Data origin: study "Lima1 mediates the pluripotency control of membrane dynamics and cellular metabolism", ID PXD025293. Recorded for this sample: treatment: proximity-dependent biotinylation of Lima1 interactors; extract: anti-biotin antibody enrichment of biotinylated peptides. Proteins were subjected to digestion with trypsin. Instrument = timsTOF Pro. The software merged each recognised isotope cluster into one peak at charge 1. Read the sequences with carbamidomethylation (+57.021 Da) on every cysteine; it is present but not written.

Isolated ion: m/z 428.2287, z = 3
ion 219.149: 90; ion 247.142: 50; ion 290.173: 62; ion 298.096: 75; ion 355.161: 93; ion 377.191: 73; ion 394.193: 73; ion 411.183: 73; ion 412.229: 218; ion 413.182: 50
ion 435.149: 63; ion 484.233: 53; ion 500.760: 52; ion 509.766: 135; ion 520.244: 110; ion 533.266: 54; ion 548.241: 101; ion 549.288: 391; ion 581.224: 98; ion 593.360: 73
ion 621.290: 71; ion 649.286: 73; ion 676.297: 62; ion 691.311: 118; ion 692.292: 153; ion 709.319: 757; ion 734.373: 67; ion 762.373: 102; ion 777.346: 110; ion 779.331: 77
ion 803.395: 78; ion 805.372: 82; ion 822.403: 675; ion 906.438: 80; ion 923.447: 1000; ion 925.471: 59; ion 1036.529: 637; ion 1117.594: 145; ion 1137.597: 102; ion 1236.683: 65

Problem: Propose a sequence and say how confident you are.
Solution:
  FVLTLCHHQK - very strong, 99%

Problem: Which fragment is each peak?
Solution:
- a2, 219.149
- b2, 247.142
- int CH, 298.096
- y5 2+, 355.161
- y3, 412.229
- y8-H2O 2+, 509.766
- int LCHH, 548.241
- y4, 549.288
- y5-NH3, 692.292
- y5, 709.319
- y6-NH3, 805.372
- y6, 822.403
- y7, 923.447
- y8, 1036.529
- y9-H2O, 1117.594

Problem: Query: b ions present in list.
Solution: b2.

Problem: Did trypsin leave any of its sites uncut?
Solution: No missed sites.